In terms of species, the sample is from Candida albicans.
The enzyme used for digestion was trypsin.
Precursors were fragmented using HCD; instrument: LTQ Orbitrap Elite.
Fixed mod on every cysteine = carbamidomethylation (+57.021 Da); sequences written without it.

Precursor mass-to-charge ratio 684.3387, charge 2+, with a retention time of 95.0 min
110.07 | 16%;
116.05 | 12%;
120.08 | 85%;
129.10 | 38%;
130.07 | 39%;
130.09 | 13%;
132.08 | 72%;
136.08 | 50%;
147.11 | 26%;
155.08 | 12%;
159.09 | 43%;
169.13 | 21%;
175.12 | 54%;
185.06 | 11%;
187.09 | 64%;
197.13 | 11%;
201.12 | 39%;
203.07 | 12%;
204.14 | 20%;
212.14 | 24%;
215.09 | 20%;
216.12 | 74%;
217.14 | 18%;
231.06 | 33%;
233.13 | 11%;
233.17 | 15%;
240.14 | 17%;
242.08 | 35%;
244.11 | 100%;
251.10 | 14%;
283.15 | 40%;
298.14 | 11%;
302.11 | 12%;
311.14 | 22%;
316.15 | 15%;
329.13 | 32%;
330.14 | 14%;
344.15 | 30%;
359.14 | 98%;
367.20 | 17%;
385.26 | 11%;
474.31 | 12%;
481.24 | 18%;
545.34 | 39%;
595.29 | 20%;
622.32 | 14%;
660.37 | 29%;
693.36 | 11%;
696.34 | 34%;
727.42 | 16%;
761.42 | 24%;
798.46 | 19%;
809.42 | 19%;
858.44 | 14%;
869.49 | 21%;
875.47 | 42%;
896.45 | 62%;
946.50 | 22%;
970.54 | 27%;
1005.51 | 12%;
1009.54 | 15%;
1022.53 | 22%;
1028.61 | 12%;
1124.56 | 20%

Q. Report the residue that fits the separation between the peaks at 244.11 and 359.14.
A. The gap equals 115.03 and corresponds to aspartate (D), which has a residue mass of 115.03.

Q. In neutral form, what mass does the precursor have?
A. It comes to 1366.663 Da, via (m/z − 1.00728) × 2.

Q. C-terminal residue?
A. Lysine, i.e. K.

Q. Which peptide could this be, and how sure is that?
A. GWDISLTNNYGK (99%)

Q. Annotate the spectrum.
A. {"129.10": "y1-H2O", "130.09": "y1-NH3", "136.08": "Imm-Y", "147.11": "y1", "159.09": "Imm-W", "204.14": "y2", "216.12": "a2", "244.11": "b2", "298.14": "internal DIS-H2O", "316.15": "internal DIS", "330.14": "internal TNN", "359.14": "b3", "367.20": "y3", "481.24": "y4", "595.29": "y5", "696.34": "y6", "809.42": "y7", "896.45": "y8", "1009.54": "y9", "1124.56": "y10"}

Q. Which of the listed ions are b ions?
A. b2 and b3.

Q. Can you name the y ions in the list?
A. y1, y2, y3, y4, y5, y6, y7, y8, y9 and y10.

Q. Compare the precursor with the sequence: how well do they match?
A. Computed m/z 684.3331, giving +8.1 ppm error.

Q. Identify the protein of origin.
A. FK506-binding protein 1 (RBP1, P28870), residues 62 to 73.